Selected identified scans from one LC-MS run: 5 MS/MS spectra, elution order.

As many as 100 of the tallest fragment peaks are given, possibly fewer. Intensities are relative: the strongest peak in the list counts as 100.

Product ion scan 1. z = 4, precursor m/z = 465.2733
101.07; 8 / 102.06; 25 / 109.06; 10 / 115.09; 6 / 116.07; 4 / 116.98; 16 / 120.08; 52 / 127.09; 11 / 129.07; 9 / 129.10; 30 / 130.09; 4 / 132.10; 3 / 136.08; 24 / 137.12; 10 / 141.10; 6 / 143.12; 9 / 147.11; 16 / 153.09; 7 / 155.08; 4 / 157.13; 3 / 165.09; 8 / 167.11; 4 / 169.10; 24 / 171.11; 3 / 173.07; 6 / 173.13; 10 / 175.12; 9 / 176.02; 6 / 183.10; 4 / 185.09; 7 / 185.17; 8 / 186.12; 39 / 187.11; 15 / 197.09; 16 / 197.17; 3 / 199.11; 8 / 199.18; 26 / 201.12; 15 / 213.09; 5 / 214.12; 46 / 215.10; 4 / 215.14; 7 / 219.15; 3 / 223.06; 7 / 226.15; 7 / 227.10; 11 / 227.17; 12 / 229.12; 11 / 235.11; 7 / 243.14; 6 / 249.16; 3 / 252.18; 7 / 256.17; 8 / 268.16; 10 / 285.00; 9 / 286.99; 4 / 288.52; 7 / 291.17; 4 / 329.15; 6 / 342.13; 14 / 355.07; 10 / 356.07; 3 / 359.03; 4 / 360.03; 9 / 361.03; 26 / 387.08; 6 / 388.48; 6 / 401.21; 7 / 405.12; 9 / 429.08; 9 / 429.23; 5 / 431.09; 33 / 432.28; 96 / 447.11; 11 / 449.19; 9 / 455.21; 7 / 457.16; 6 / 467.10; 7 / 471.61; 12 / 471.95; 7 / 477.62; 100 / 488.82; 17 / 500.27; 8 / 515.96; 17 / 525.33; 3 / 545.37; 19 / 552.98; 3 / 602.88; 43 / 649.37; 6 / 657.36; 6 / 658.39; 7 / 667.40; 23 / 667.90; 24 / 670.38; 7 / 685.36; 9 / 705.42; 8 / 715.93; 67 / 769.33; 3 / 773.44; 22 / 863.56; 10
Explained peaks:
m/z 477.62: y12^3
m/z 432.28: y7^2
m/z 715.93: y12^2
m/z 214.12: b2
m/z 602.88: y10^2
m/z 186.12: a2
m/z 199.18: int LI-28
m/z 102.06: E immonium
m/z 667.90: y11^2 isotope
m/z 667.40: y11^2
m/z 773.44: y13^2
m/z 545.37: y9^2
m/z 488.82: y8^2
m/z 515.96: y13^3
m/z 197.09: b2-17
m/z 187.11: int VD-28
m/z 201.12: int DL-28
m/z 342.13: int DPE
m/z 227.17: int LI
m/z 229.12: int DL
m/z 227.10: int PE
m/z 863.56: y7
m/z 175.12: y1
m/z 199.11: int PE-28
m/z 256.17: y6^3
m/z 455.21: int PEDL
m/z 185.09: int DP-28
m/z 288.52: y7^3
m/z 658.39: y11-18^2
m/z 226.15: int PK
m/z 329.15: int NVD
m/z 457.16: int DPED
m/z 213.09: int DP
m/z 215.10: int VD
m/z 525.33: y4
m/z 769.33: b7
Possible peptides:
1. VNVDPEDLIPKLPRPR: secure
Calculated mass: 1857.0472 Da
Source protein: Ribosome biogenesis protein BOP1 (BOP1, Q14137)
Order not fixed by the main ion series: V1-N2, K11-L12, P13-P15

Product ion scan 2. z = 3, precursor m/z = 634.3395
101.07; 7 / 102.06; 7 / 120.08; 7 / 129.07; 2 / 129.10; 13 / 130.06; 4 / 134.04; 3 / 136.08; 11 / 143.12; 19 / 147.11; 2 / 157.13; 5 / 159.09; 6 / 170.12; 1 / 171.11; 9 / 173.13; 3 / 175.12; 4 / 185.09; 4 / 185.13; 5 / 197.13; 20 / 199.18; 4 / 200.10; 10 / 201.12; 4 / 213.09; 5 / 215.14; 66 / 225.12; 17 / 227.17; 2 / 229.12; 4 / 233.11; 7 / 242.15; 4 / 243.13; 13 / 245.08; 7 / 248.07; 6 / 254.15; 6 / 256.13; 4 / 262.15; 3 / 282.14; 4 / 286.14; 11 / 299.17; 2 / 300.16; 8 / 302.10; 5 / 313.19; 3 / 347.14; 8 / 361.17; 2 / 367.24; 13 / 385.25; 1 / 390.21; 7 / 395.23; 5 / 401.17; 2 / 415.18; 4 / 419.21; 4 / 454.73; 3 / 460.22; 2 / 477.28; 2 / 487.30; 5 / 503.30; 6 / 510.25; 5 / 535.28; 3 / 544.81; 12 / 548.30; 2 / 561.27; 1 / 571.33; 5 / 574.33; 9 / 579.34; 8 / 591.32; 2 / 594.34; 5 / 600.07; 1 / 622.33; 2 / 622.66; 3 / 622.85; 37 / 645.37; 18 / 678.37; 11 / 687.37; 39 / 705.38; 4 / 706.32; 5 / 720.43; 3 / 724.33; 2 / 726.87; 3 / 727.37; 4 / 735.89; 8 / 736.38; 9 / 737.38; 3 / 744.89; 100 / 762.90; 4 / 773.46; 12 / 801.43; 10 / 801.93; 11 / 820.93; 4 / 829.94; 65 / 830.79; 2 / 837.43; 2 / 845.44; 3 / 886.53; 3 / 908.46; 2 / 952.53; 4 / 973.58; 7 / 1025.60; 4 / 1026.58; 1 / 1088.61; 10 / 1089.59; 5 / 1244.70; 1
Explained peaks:
m/z 744.89: y14^2
m/z 215.14: a2
m/z 829.94: y16^2
m/z 687.37: y13^2
m/z 622.85: y12^2
m/z 143.12: int LG-28
m/z 645.37: y6
m/z 225.12: b2-18
m/z 243.13: b2
m/z 544.81: y10^2
m/z 773.46: y7
m/z 801.93: y15^2 isotope
m/z 286.14: int GLD
m/z 678.37: y13-18^2
m/z 801.43: y15^2
m/z 1088.61: y10
m/z 736.38: y14-18^2 isotope
m/z 171.11: int LG
m/z 574.33: y5
m/z 300.16: b3
m/z 735.89: y14-18^2
m/z 973.58: y9
m/z 101.07: Q immonium
m/z 102.06: a1
m/z 245.08: int DE
m/z 390.21: y3
m/z 503.30: y4
m/z 157.13: int AI-28
m/z 302.10: int DEG
m/z 185.13: int AI
m/z 487.30: y9^2
m/z 594.34: y11^2
m/z 510.25: b5-18
m/z 395.23: b4-18
m/z 201.12: int SL
m/z 282.14: b3-18
m/z 229.12: int LD
m/z 820.93: y16-18^2
m/z 415.18: int GLDE
m/z 242.15: int IQ
m/z 175.12: y1
m/z 173.13: int SL-28
m/z 262.15: y2
m/z 313.19: int AIQ
m/z 401.17: int DEGV
m/z 1244.70: y12
Possible peptides:
1. ELGLDEGVDSLKAAIQSR: secure
Calculated mass: 1899.9902 Da
Source protein: DnaJ homolog subfamily C member 9 (DNAJC9, Q8WXX5)
Order not fixed by the main ion series: E1-L2, S10-L11

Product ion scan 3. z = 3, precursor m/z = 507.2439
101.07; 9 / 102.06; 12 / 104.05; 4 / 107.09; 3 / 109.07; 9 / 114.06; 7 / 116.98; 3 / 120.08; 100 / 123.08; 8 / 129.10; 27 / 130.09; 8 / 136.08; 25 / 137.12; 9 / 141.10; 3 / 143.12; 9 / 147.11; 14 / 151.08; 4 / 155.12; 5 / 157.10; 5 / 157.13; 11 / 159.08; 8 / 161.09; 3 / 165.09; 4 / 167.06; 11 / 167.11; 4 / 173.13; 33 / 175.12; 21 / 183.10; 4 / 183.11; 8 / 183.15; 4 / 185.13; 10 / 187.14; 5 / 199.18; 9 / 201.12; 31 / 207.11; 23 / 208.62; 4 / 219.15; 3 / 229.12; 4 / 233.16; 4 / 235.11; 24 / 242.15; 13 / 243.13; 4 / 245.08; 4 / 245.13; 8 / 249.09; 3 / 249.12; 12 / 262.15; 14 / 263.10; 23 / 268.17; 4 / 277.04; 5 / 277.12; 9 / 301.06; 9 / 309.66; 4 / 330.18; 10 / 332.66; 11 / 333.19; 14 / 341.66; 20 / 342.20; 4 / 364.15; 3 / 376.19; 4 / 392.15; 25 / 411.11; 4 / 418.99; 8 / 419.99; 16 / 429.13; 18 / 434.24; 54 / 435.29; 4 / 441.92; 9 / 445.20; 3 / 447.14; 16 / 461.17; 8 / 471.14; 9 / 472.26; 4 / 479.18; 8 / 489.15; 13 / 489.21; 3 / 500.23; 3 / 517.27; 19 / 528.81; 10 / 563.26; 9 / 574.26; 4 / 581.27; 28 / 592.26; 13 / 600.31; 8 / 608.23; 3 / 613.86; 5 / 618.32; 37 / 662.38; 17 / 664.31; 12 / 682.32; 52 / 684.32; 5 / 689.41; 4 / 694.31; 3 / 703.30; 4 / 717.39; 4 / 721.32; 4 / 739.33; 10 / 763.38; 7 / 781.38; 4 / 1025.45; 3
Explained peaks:
m/z 120.08: F immonium
m/z 434.24: y4
m/z 682.32: y6
m/z 618.32: y6-64
m/z 173.13: a2
m/z 201.12: b2
m/z 581.27: y5
m/z 392.15: int FED
m/z 235.11: int SF
m/z 263.10: int DF
m/z 207.11: int SF-28
m/z 175.12: y1
m/z 341.66: y6^2
m/z 517.27: y5-64
m/z 333.19: y3
m/z 262.15: y2
m/z 592.26: b5
m/z 664.31: y6-18
m/z 102.06: E immonium
m/z 249.12: int FE-28
m/z 332.66: y6-18^2
m/z 330.18: b3-18
m/z 739.33: b6
m/z 277.12: int FE
m/z 563.26: y5-18
m/z 245.13: y2-17
m/z 159.08: int AS
m/z 479.18: int SFED
m/z 183.11: b2-18
m/z 763.38: y7-18
m/z 721.32: b6-18
m/z 717.39: y7-64
m/z 781.38: y7
m/z 208.62: y4-18^2
m/z 104.05: M immonium
m/z 245.08: int ED
m/z 309.66: y6-64^2
m/z 249.09: int TM[Oxidation]
m/z 364.15: int SFE
Possible peptides:
1. LSFEDFVTM[Oxidation]TASR: secure
Calculated mass: 1518.7024 Da
Source protein: Peflin (PEF1, Q9UBV8)
Order not fixed by the main ion series: L1-S2, F3-D5

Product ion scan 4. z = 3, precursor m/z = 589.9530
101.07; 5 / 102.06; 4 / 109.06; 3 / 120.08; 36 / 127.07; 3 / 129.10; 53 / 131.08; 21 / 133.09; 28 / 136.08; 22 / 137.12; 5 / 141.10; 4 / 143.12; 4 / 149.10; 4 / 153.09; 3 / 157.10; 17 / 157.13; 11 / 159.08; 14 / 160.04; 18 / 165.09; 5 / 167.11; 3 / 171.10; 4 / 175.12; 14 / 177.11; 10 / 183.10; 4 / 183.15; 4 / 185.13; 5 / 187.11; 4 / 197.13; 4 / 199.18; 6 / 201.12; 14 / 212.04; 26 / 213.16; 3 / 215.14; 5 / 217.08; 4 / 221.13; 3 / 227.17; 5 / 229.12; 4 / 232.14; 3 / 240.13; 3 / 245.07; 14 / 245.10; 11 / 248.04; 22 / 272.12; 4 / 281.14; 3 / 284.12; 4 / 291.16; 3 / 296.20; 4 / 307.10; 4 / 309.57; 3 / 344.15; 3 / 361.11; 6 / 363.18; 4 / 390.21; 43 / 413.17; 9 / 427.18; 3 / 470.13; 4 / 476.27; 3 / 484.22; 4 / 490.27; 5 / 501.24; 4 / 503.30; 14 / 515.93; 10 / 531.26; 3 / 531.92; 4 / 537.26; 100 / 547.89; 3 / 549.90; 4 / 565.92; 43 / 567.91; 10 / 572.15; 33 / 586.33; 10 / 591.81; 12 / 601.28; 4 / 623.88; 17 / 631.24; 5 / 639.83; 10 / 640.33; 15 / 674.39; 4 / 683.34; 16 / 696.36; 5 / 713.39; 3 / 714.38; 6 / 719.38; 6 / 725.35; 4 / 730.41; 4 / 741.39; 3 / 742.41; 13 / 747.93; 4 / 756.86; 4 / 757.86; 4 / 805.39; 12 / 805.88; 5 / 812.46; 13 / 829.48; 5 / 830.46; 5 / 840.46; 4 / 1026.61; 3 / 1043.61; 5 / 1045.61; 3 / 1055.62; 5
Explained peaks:
m/z 537.26: y14^3
m/z 120.08: F immonium
m/z 131.08: a2
m/z 683.34: y12^2
m/z 640.33: y11^2 isotope
m/z 175.12: y1
m/z 159.08: b2
m/z 805.39: y14^2
m/z 639.83: y11^2
m/z 719.38: y6
m/z 490.27: y8^2
m/z 363.18: y3
m/z 756.86: y13^2
m/z 232.14: y2
m/z 476.27: y4
Possible peptides:
1. SAPM[Oxidation]SPSDFLDKLMGR: secure
Calculated mass: 1766.8331 Da
Source protein: Glycine receptor subunit alpha-3 (GLRA3, O75311)
Order not fixed by the main ion series: S1-A2, P6-D8, F9-L10, D11-K12

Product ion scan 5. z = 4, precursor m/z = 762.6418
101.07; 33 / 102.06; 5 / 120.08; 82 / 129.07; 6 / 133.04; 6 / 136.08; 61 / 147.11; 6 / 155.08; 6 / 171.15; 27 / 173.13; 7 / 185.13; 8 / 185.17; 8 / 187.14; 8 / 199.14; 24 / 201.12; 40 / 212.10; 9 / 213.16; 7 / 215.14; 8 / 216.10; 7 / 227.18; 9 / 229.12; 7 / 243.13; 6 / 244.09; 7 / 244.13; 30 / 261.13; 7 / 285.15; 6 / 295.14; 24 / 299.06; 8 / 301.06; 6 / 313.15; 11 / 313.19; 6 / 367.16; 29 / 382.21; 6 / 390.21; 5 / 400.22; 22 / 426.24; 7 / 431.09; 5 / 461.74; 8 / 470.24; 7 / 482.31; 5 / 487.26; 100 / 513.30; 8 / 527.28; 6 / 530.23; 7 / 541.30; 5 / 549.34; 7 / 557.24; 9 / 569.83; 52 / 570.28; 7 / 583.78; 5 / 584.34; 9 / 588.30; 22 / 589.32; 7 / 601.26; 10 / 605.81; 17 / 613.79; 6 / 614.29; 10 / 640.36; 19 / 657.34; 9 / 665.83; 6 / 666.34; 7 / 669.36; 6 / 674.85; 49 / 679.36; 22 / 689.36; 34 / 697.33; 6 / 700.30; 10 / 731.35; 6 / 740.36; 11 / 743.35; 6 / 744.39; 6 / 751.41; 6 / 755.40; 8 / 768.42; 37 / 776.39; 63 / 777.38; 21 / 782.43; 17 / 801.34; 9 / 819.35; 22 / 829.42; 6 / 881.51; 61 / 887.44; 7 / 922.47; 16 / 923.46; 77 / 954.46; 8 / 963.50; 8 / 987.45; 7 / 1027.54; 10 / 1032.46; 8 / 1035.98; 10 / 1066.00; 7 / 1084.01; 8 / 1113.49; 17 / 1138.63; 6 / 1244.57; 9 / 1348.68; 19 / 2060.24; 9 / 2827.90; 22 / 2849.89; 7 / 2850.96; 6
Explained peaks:
m/z 487.26: y5
m/z 120.08: F immonium
m/z 923.46: y9
m/z 776.39: y8
m/z 881.51: b9
m/z 136.08: Y immonium
m/z 674.85: y14^2
m/z 768.42: b8
m/z 689.36: y7
m/z 101.07: Q immonium
m/z 244.13: y5^2
m/z 367.16: int PPGD
m/z 171.15: a2
m/z 199.14: b2
m/z 588.30: y6
m/z 640.36: b7
m/z 1348.68: y14
m/z 313.15: int TPGG
m/z 212.10: int PGG
m/z 187.14: int TL-28
m/z 1084.01: y22^2
m/z 215.14: int TL
m/z 185.17: int VL-28
m/z 513.30: a6
m/z 216.10: int GGT
m/z 470.24: y5-17
m/z 530.23: int PPGDY
m/z 426.24: int PGGTL
m/z 666.34: y14-17^2
m/z 213.16: int VL
m/z 751.41: b8-17
m/z 665.83: y14-18^2
m/z 155.08: int PG
m/z 285.15: int GVQ
m/z 390.21: y4
m/z 541.30: b6
Possible peptides:
1. VVLGDGVQLPPGDYSTTPGGTLFSTTPGGTR: probable
Calculated mass: 3046.5247 Da
Source protein: Eukaryotic translation initiation factor 4E-binding protein 1 (EIF4EBP1, Q13541)
Order not fixed by the main ion series: L3-G6, P10-T17, P18-L22, G28-R31

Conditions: The sample material stems from Homo sapiens. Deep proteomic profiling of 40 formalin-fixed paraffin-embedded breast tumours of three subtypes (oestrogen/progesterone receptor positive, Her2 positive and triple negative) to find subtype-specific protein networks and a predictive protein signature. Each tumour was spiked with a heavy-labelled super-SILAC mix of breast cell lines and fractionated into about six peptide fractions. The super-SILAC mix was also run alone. Recorded for this sample: material: breast tumour tissue (FFPE) spiked with super-SILAC mix. The proteins underwent trypsin digestion. These are HCD spectra.